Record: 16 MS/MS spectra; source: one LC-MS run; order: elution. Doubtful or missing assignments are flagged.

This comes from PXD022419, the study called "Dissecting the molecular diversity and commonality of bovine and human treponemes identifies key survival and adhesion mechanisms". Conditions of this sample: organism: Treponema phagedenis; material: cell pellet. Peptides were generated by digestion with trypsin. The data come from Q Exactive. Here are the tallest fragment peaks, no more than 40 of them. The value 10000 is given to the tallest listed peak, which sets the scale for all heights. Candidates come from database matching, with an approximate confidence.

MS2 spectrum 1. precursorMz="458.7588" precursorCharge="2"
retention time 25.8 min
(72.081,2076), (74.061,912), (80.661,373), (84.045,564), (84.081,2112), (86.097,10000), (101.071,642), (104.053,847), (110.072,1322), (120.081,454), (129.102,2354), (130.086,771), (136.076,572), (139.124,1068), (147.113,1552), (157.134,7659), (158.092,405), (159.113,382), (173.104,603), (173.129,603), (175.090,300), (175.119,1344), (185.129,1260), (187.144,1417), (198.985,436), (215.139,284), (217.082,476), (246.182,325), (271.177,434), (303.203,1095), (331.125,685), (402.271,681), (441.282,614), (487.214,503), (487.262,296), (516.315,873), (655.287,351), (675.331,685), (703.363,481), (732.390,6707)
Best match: AISENVGVK
Conf.: 0.99
Modifications: none
Monoisotopic mass: 915.5025 Da
From protein: Aldehyde-alcohol dehydrogenase (adhE, A0A0B7H3C5)
Position in protein: 427-435
Observed mass: 915.503 Da
Ion assignments: 72.08 = imm V; 84.05 = imm E-H2O; 84.08 = imm K-NH3; 86.10 = imm L/I; 129.10 = y_1-H2O; 130.09 = y_1-NH3; 147.11 = y_1; 157.13 = a_2; 185.13 = b_2; 217.08 = int. SE; 246.18 = y_2; 303.20 = y_3; 331.13 = int. SEN; 402.27 = y_4; 516.32 = y_5; 732.39 = y_7

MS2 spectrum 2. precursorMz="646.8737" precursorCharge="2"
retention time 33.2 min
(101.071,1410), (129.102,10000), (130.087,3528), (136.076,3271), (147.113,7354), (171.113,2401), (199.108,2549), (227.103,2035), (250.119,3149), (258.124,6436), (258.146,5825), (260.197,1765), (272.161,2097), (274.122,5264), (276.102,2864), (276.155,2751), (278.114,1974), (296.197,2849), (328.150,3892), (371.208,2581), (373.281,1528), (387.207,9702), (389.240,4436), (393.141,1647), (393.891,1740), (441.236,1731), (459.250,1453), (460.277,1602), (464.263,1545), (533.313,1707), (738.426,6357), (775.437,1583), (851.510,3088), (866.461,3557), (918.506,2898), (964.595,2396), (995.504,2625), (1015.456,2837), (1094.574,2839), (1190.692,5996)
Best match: TPEIIHQVVQK picked at isotope +1
Conf.: 0.99
Modifications: none
Monoisotopic mass: 1290.7296 Da
From protein: beta-N-acetylhexosaminidase (FUT82_00185, A0A0B7GXS1)
Position in protein: 542-552
Observed mass: 1291.733 Da (M+1 peak)
Ion assignments: 101.07 = imm Q; 129.10 = y_1-H2O; 130.09 = y_1-NH3; 147.11 = y_1; 171.11 = a_2; 199.11 = b_2; 258.15 = y_2-NH3; 328.15 = b_3; 441.24 = b_4; 464.26 = int. HQVV; 738.43 = y_6; 851.51 = y_7; 918.51 = b_8; 964.60 = y_8; 1190.69 = y_10

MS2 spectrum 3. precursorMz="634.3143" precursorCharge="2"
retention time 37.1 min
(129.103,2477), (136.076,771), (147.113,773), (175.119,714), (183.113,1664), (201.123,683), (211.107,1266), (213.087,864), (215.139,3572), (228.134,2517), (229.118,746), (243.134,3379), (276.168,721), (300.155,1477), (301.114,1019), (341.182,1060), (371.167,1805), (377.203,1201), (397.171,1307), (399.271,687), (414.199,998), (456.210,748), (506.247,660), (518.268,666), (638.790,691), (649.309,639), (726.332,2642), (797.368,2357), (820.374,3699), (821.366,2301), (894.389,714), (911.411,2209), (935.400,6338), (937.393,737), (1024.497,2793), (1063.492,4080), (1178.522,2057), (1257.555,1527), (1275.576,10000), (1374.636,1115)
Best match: IELNAGYETEK picked at isotope +1
Conf.: 0.99
Modifications: none
Monoisotopic mass: 1265.6139 Da
From protein: DUF1926 domain-containing protein (FUT82_15495, A0A0B7GZ55)
Position in protein: 613-623
Observed mass: 1266.614 Da (M+1 peak)
Ion assignments: 129.10 = y_1-H2O; 136.08 = imm Y; 147.11 = y_1; 215.14 = a_2; 243.13 = b_2; 377.20 = y_3; 456.21 = y_8 2+; 506.25 = y_4; 726.33 = y_6; 797.37 = y_7; 894.39 = y_8-NH3; 911.41 = y_8; 1024.50 = y_9

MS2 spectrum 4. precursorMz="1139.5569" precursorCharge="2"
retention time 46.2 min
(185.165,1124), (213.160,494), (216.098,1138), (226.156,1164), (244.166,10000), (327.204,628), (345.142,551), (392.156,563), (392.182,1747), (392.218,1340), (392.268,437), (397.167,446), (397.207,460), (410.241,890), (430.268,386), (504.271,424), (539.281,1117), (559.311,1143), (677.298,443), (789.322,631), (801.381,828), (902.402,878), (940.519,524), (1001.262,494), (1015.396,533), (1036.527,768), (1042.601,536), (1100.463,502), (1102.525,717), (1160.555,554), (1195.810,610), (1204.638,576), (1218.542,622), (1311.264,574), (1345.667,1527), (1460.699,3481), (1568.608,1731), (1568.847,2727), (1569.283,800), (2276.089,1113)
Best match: IVNTENFN(+0.98)GKDC(+57.02)NVIESVPK
Conf.: 0.90
Modifications: deamidation on N8 and carbamidomethylation on C12
Monoisotopic mass: 2277.0947 Da
Observed mass: 2277.099 Da
Ion assignments: 185.17 = a_2; 213.16 = b_2; 216.10 = int. NT; 226.16 = y_2-H2O; 244.17 = y_2; 327.20 = b_3; 345.14 = int. NTE; 410.24 = b_4-H2O; 430.27 = y_4; 539.28 = b_5-H2O; 559.31 = y_5; 801.38 = b_7-NH3; 1160.56 = y_10; 1345.67 = y_12; 1460.70 = y_13

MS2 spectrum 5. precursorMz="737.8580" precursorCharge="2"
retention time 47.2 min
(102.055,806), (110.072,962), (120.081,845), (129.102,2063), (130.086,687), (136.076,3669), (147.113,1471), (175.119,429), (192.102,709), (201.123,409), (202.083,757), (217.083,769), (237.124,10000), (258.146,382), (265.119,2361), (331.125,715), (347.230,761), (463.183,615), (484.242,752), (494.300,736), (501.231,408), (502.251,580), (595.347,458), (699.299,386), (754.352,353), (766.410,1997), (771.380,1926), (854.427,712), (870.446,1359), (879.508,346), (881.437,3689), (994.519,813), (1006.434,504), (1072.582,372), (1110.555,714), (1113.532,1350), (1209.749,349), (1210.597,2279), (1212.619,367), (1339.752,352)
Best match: TYTDIN(+0.98)GNTFTVK
Conf.: 0.99
Modifications: deamidation on N6
Monoisotopic mass: 1473.6987 Da
Observed mass: 1473.701 Da
Ion assignments: 120.08 = imm F; 129.10 = y_1-H2O; 130.09 = y_1-NH3; 136.08 = imm Y; 147.11 = y_1; 201.12 = int. TV; 217.08 = int. TD; 237.12 = a_2; 265.12 = b_2; 347.23 = y_3; 463.18 = b_4-H2O; 494.30 = y_4; 595.35 = y_5; 766.41 = y_7; 881.44 = y_8; 994.52 = y_9; 1210.60 = y_11

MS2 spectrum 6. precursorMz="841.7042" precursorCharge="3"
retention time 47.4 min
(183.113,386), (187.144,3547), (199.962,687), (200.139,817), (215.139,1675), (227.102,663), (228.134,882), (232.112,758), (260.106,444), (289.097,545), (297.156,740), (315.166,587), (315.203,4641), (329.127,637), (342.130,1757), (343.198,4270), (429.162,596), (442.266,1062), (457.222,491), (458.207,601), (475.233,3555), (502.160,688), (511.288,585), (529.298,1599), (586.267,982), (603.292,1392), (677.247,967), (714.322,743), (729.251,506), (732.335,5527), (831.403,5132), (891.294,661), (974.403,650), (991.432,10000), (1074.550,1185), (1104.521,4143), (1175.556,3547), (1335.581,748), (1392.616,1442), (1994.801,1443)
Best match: TIQVSPEDC(+57.02)TGC(+57.02)ALC(+57.02)VEQC(+57.02)PAK
Conf.: 0.99
Modifications: carbamidomethylation on C9, carbamidomethylation on C12, carbamidomethylation on C15 and carbamidomethylation on C19
Monoisotopic mass: 2522.0910 Da
Observed mass: 2522.091 Da
Ion assignments: 187.14 = a_2; 200.14 = y_2-H2O; 215.14 = b_2; 227.10 = int. PE; 228.13 = int. QV; 232.11 = int. C(+57.02)V-CO; 260.11 = int. C(+57.02)V; 289.10 = int. QC(+57.02); 297.16 = int. QVS-H2O; 315.17 = int. QVS; 315.20 = y_3; 329.13 = int. C(+57.02)PA; 342.13 = int. PED; 343.20 = b_3; 429.16 = int. SPED; 442.27 = b_4; 457.22 = y_4-H2O; 458.21 = y_4-NH3; 475.23 = y_4; 502.16 = int. PEDC(+57.02); 511.29 = b_5-H2O; 529.30 = b_5; 586.27 = y_5-NH3; 603.29 = y_5; 714.32 = y_6-H2O; 732.34 = y_6; 831.40 = y_7; 974.40 = y_8-NH3; 991.43 = y_8; 1104.52 = y_9; 1175.56 = y_10; 1335.58 = y_11; 1392.62 = y_12; 1994.80 = y_17

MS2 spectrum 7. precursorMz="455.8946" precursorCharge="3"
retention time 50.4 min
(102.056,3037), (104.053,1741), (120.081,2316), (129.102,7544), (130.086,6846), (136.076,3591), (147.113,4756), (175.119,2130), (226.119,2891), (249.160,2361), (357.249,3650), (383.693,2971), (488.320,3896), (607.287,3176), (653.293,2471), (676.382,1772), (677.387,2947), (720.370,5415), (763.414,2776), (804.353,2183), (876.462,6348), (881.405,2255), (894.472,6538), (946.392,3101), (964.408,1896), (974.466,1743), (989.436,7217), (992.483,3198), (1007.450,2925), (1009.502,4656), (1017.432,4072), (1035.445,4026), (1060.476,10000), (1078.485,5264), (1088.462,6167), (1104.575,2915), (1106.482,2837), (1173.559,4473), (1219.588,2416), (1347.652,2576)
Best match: ENIDGGLIGGAALK + a calcium ion in place of two protons (+37.947 Da) (site open)
Conf.: 0.40
Alternative assignments: none of these, probability 0.60
Observed mass: 1364.662 Da
Ion assignments: 102.06 = a_1; 129.10 = y_1-H2O; 130.09 = y_1-NH3; 147.11 = y_1; 946.39 = b_10-H2O; 964.41 = b_10; 992.48 = y_11-NH3; 1007.45 = a_11; 1009.50 = y_11; 1017.43 = b_11-H2O; 1035.45 = b_11; 1078.49 = a_12; 1088.46 = b_12-H2O; 1104.58 = y_12-H2O; 1106.48 = b_12

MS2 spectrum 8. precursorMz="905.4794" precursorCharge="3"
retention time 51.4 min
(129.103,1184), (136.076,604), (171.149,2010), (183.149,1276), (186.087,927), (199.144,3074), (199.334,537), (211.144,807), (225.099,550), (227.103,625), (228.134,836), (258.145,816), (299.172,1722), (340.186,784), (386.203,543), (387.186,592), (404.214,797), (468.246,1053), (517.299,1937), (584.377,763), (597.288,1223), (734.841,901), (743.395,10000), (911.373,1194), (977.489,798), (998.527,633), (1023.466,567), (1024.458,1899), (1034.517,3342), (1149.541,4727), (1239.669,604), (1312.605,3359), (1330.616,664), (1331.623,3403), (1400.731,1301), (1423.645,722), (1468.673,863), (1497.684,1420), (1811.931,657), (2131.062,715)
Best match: AMGQEN(+0.98)HAAIKPILEINANNPIVQK
Conf.: 0.40
Alternative assignments: AMGQ(+0.98)ENHAAIKPILEINANNPIVQK, probability 0.05; none of these, probability 0.55
Same sequence; the site is what is uncertain.
Observed mass: 2713.416 Da
Ion assignments (top candidate): 129.10 = y_1-H2O; 258.15 = y_2-NH3; 584.38 = y_5; 911.37 = b_9; 1024.46 = b_10; 1239.67 = y_11; 2131.06 = b_20

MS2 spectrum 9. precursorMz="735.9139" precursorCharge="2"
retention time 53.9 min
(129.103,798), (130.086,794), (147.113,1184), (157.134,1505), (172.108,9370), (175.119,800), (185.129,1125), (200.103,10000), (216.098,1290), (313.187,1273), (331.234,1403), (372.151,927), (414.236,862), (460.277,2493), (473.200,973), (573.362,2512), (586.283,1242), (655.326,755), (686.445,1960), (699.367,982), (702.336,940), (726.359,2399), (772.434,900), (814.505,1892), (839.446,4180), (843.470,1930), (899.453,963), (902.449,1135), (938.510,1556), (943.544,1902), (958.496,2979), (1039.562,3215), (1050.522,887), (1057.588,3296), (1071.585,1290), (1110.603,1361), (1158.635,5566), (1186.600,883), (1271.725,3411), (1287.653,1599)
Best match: (+57.02)-AALTNEQIIEAIK
Conf.: 0.70
Alternative assignments: none of these, probability 0.30
Observed mass: 1469.813 Da
Ion assignments: 129.10 = y_1-H2O; 130.09 = y_1-NH3; 147.11 = y_1; 157.13 = int. AL-CO; 172.11 = a_2; 185.13 = int. AL; 200.10 = b_2; 216.10 = int. TN; 313.19 = b_3; 331.23 = y_3; 372.15 = int. NEQ; 414.24 = b_4; 460.28 = y_4; 473.20 = int. TNEQ; 573.36 = y_5; 686.45 = y_6; 814.51 = y_7; 943.54 = y_8; 1057.59 = y_9; 1158.64 = y_10; 1271.73 = y_11

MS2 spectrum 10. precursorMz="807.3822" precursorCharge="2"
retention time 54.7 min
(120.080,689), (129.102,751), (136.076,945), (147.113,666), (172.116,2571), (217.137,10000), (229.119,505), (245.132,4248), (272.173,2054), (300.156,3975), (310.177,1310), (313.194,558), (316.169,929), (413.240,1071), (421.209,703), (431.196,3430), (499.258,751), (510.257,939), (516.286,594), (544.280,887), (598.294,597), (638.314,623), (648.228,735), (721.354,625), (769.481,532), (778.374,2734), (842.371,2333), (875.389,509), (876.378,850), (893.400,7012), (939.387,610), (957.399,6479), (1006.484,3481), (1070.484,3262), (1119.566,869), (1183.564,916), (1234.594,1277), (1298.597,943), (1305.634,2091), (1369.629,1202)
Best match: MIADLLN(+0.98)GM(+15.99)QAEYK
Conf.: 0.99
Modifications: deamidation on N7 and oxidation on M9
Monoisotopic mass: 1612.7477 Da
From protein: Pyridine nucleotide-disulfide oxidoreductase (FUT82_17000, A0A0B7GSM5)
Position in protein: 308-321
Observed mass: 1612.750 Da
Ion assignments: 129.10 = y_1-H2O; 136.08 = imm Y; 147.11 = y_1; 217.14 = a_2; 229.12 = int. DL; 245.13 = b_2; 300.16 = int. IAD; 310.18 = y_2; 316.17 = b_3; 413.24 = int. IADL; 421.21 = y_3-H2O; 431.20 = b_4; 510.26 = y_4; 516.29 = a_5; 544.28 = b_5; 638.31 = y_5; 721.35 = y_6-CH4SO; 778.37 = y_7-CH4SO; 842.37 = y_7; 893.40 = y_8-CH4SO; 939.39 = y_8-H2O; 957.40 = y_8; 1006.48 = y_9-CH4SO; 1070.48 = y_9; 1119.57 = y_10-CH4SO; 1183.56 = y_10; 1234.59 = y_11-CH4SO; 1298.60 = y_11; 1305.63 = y_12-CH4SO; 1369.63 = y_12

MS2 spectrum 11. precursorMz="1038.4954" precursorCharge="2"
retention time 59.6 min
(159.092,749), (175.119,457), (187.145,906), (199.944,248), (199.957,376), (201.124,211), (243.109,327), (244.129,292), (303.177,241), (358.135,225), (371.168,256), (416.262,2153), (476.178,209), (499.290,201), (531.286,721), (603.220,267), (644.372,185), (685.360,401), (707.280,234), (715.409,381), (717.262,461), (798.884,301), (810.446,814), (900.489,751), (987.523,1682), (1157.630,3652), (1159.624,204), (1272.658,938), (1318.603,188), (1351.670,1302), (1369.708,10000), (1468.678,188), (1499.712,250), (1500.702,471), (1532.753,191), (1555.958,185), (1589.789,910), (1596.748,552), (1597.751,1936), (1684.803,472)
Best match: WDGQGYPN(+0.98)GLSGQAIDLGAR
Conf.: 0.99
Modifications: deamidation on N8
Monoisotopic mass: 2074.9708 Da
Observed mass: 2074.976 Da
Ion assignments: 159.09 = imm W; 175.12 = y_1; 201.12 = int. LS; 243.11 = int. GQG; 303.18 = y_3; 358.14 = int. DGQG; 416.26 = y_4; 531.29 = y_5; 644.37 = y_6; 685.36 = y_14 2+; 707.28 = b_6; 715.41 = y_7; 900.49 = y_9; 987.52 = y_10; 1157.63 = y_12; 1272.66 = y_13; 1369.71 = y_14; 1589.79 = y_16

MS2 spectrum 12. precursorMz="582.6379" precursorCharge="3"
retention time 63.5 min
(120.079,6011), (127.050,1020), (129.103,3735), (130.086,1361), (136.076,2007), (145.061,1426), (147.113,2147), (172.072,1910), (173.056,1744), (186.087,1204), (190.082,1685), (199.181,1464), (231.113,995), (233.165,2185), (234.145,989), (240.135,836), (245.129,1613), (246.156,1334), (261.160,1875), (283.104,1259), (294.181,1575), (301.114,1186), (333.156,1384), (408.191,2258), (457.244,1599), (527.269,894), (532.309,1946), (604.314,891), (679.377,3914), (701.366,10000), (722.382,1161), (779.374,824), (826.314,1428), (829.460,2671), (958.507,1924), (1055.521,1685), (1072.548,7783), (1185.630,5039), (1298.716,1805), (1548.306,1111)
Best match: N(+0.98)GQFLINEKPFYFK
Conf.: 0.80
Alternative assignments: NGQ(+0.98)FLINEKPFYFK, probability 0.10; none of these, probability 0.10
From protein: Beta-glucuronidase (uidA, A0AAE6IRN6)
Position in protein: 291-304
Observed mass: 1744.892 Da
Ion assignments (top candidate): 120.08 = imm F; 129.10 = y_1-H2O; 130.09 = y_1-NH3; 136.08 = imm Y; 145.06 = a_2; 147.11 = y_1; 173.06 = b_2; 186.09 = int. GQ; 233.17 = int. FL-CO; 245.13 = int. PF; 261.16 = int. FL; 283.10 = b_3-H2O; 294.18 = y_2; 301.11 = b_3; 333.16 = int. GQF; 408.19 = int. PFY; 457.24 = y_3; 604.31 = y_4; 701.37 = y_5; 829.46 = y_6; 958.51 = y_7; 1055.52 = y_8-NH3; 1072.55 = y_8; 1185.63 = y_9; 1298.72 = y_10

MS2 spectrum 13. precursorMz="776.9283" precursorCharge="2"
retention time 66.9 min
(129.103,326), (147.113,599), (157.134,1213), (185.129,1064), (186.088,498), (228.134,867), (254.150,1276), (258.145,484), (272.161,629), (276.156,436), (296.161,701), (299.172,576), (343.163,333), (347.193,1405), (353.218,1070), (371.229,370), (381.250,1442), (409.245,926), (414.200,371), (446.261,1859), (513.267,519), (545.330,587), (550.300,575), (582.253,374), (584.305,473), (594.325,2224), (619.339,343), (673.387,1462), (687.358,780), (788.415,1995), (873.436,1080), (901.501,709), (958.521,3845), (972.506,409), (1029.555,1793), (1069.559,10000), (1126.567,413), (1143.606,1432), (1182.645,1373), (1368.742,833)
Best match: ALSVLPVWHVFER
Conf.: 0.90
Modifications: none
Monoisotopic mass: 1551.8562 Da
Observed mass: 1551.842 Da
Ion assignments: 157.13 = a_2; 185.13 = b_2; 254.15 = b_3-H2O; 272.16 = b_3; 353.22 = b_4-H2O; 371.23 = b_4; 550.30 = y_4; 619.34 = int. PVWHV; 687.36 = y_5; 873.44 = y_6; 972.51 = y_7; 1069.56 = y_8; 1182.65 = y_9; 1368.74 = y_11

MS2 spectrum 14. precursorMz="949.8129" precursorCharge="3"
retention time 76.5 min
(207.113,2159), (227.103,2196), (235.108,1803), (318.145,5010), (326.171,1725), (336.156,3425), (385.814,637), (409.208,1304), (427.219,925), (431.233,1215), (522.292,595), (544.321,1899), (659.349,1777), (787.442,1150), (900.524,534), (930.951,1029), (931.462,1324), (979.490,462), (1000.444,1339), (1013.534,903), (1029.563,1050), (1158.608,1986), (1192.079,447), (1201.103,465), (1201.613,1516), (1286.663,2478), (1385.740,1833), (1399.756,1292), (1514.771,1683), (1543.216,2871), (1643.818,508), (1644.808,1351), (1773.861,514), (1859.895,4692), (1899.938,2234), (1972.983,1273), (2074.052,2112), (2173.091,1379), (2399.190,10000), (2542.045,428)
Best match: SFTIPEVTISEEDIQEELKDIQQR
Conf.: 0.99
Modifications: none
Monoisotopic mass: 2846.4185 Da
From protein: Trigger factor (tig, A0AAE6M8H5)
Position in protein: 137-160
Observed mass: 2846.417 Da
Ion assignments: 207.11 = a_2; 227.10 = int. PE; 235.11 = b_2; 318.15 = b_3-H2O; 326.17 = int. PEV; 336.16 = b_3; 427.22 = int. PEVT; 431.23 = y_3; 544.32 = y_4; 659.35 = y_5; 787.44 = y_6; 900.52 = y_7; 1029.56 = y_8; 1158.61 = y_9; 1286.66 = y_10; 1399.76 = y_11; 1514.77 = y_12; 1643.82 = y_13; 1859.90 = y_15; 1972.98 = y_16; 2074.05 = y_17; 2173.09 = y_18; 2399.19 = y_20

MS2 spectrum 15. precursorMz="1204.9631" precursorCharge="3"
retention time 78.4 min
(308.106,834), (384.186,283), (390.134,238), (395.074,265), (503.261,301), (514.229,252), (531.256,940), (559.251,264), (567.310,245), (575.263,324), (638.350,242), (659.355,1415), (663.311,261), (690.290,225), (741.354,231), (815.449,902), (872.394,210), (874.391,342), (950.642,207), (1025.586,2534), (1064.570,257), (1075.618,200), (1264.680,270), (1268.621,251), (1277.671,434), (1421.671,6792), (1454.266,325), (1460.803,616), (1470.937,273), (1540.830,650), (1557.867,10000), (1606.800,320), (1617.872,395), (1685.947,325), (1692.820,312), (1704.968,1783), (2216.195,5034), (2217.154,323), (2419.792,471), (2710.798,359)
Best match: FC(+57.02)ANTLFDSINIPATNFKPPVSLQQGLYNTIK picked at isotope +1
Conf.: 0.75
Alternative assignments: FC(+57.02)AN(+0.98)TLFDSINIPATNFKPPVSLQQGLYNTIK, probability 0.10; none of these, probability 0.15
Deamidation and a 13C precursor both add about 1 Da.
From protein: NAD-dependent epimerase/dehydratase family protein (gne, A0A0B7GSC4)
Position in protein: 283-314
Observed mass: 3611.867 Da (M+1 peak)
Ion assignments (top candidate): 308.11 = b_2; 384.19 = int. PATN; 531.26 = int. PATNF; 638.35 = y_5; 690.29 = b_6-NH3; 1064.57 = y_9; 1264.68 = y_11; 1460.80 = y_13; 1540.83 = y_14-NH3; 1557.87 = y_14; 1685.95 = y_15; 2216.20 = y_20

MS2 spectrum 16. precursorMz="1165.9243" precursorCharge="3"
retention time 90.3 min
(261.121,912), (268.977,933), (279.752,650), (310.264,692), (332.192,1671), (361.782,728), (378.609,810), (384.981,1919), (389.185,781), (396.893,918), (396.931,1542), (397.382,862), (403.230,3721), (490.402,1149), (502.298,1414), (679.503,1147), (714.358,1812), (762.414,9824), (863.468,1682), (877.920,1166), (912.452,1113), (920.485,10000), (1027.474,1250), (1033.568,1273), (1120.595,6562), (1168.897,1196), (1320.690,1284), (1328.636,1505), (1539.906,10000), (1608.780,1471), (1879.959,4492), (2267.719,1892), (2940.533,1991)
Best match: IAEEQGSTISIDTVLMLSNGDTVSIGTPYVANAK picked at isotope +1
Conf.: 0.60
Alternative assignments: IAEEQGSTISIDTVLMLSN(+0.98)GDTVSIGTPYVANAK, probability 0.25; none of these, probability 0.15
Deamidation and a 13C precursor both add about 1 Da.
From protein: Large ribosomal subunit protein bL21 (rplU, A0A0B7GVC2)
Position in protein: 25-58
Observed mass: 3494.751 Da (M+1 peak)
Ion assignments (top candidate): 261.12 = int. PY; 332.19 = y_3; 403.23 = y_4; 502.30 = y_5; 762.41 = y_7; 863.47 = y_8; 920.49 = y_9; 1033.57 = y_10; 1120.60 = y_11; 1328.64 = b_13-NH3